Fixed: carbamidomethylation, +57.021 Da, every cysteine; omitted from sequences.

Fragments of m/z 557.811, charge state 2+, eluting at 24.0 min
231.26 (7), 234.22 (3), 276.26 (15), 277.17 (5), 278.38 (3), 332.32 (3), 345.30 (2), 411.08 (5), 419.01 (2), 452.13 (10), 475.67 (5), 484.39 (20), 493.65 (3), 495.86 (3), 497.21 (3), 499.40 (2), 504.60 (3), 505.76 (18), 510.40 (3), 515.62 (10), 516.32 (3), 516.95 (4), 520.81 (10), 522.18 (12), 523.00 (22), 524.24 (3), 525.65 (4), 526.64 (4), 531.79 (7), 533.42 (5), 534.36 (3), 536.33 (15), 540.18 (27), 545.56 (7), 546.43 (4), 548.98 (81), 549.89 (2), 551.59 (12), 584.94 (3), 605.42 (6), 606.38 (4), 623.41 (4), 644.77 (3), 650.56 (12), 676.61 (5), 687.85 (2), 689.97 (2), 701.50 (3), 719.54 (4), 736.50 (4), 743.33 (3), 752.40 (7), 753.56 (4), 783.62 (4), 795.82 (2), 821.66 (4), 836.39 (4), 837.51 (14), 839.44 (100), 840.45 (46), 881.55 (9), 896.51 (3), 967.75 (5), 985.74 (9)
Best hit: FKSEIYISK
Reliability: firm, 99%
Also possible: nothing close
Elemental formula: C53H83N11O15
Monoisotopic mass: 1113.6070 Da
Intensity explained: 48%
Cleavages seen: 6 of 8
Neutral mass: 1113.607 Da
Marked peaks: 234.22 (y(2)+), 276.26 (b(2)+), 345.30 (b(3)-H2O+), 484.39 (y(8)++), 510.40 (y(4)+), 548.98 (precursor-H2O++), 623.41 (y(5)+), 752.40 (y(6)+), 753.56 (y(6)+ M+1), 839.44 (y(7)+), 840.45 (y(7)+ M+1), 881.55 (b(7)+)

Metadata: Species sampled: Eubacterium limosum. Recorded for this sample: strain: ATCC 8486; genome: CP019962.1; material: cells; treatment: gamma-butyrobetaine as growth substrate; dose: 50 mM; medium: defined anaerobic low salt medium. Digest: trypsin. Acquisition was done on Orbitrap Fusion. Fragments were measured at unit resolution, so match them within 0.5 m/z.